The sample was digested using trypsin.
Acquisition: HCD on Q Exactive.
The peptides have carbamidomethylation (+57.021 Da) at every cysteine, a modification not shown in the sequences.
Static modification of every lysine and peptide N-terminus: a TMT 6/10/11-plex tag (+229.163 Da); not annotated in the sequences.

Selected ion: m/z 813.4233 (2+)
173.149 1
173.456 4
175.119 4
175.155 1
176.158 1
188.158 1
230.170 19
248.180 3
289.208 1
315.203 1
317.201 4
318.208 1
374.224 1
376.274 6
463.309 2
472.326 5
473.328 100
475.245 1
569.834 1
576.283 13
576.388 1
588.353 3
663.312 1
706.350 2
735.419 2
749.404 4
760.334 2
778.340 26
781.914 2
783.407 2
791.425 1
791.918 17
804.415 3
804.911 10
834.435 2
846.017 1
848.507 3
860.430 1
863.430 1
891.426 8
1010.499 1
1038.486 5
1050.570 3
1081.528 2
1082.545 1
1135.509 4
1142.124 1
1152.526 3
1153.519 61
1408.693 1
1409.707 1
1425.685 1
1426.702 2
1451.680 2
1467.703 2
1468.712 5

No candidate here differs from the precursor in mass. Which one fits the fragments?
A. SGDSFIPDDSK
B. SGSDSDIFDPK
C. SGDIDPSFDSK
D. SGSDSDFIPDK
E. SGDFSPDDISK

Selected: B, SGSDSDIFDPK. The counts of b and y ions that match are 6 for A, 14 for B, 4 for C, 10 for D and 5 for E.

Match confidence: 0.99
Fragment ions: 230.17 [whole tag] | 289.21 [a1] | 317.20 [b1] | 374.22 [b2] | 376.27 [y1] | 473.33 [y2] | 576.28 [b4] | 588.35 [y3] | 663.31 [b5] | 735.42 [y4] | 760.33 [b6-H2O] | 778.34 [b6] | 804.42 [prec-H2O^2+] | 804.91 [prec-NH3^2+] | 848.51 [y5] | 863.43 [a7] | 891.43 [b7] | 1010.50 [a8] | 1038.49 [b8] | 1050.57 [y7] | 1135.51 [b9-H2O] | 1153.52 [b9]